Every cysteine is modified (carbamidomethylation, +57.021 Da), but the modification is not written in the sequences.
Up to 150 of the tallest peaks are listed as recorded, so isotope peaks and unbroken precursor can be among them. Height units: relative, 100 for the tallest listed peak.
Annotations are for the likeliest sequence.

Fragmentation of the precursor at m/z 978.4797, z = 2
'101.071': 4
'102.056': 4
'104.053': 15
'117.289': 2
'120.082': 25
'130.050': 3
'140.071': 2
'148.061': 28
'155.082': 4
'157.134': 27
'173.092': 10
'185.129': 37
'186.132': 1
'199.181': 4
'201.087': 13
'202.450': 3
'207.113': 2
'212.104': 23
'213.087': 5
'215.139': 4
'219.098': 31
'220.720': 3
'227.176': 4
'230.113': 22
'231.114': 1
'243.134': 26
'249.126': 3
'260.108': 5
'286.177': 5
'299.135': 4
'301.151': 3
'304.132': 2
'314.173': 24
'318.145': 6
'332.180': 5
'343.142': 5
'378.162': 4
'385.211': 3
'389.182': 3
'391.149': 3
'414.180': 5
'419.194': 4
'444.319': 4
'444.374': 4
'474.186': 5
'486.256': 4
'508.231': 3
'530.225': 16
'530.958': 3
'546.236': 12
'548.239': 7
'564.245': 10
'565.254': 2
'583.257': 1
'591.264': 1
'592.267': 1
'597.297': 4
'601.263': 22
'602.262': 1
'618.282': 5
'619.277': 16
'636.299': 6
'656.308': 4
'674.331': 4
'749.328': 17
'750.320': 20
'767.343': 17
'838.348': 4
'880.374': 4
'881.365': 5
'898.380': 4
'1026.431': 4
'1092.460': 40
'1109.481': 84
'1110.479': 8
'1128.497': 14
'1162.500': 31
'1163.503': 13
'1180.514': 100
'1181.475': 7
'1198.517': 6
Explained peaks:
148.06	y1 +E
219.10	y2 +A
332.18	y3 +I
230.11	b2 +QT
636.30	b6
767.34	b7 +M
898.38	b8 +M
1026.43	b9 +Q
1198.52	b11 +TA
130.05	y1-H2O
201.09	y2-H2O
314.17	y3-H2O
212.10	b2-H2O
213.09	b2-NH3
299.14	b3-H2O
548.24	b5-NH3
618.28	b6-H2O
619.28	b6-NH3
749.33	b7-H2O
750.32	b7-NH3
880.37	b8-H2O
881.37	b8-NH3
1109.48	b10-H2O
1180.51	b11-H2O
101.07	a1
155.08	internal TA-H2O
157.13	internal AL-CO
173.09	internal TA
185.13	internal AL
199.18	internal II-CO
215.14	internal LE-CO
227.18	internal II
231.11	internal FT-H2O
243.13	internal LE
249.13	internal FT
260.11	internal MQ
286.18	internal TAL
301.15	internal QTA
304.13	internal TAM
385.21	internal ALEA
391.15	internal MMQ
102.06	immonium E
104.05	immonium M
120.08	immonium F
186.13	internal AL isotope
1110.48	b10-H2O isotope
Peptide call: QTSFTAMMQTALEAIIAE [secure]
Intensity explained: 73%; Residues whose order the peaks leave open: Q1-T2, S3-A6, T10-A11, L12-I15

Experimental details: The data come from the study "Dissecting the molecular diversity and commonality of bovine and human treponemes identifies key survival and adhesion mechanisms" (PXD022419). Experimental condition: material: cell pellet. Proteolytic enzyme: trypsin. MS/MS acquired on Q Exactive.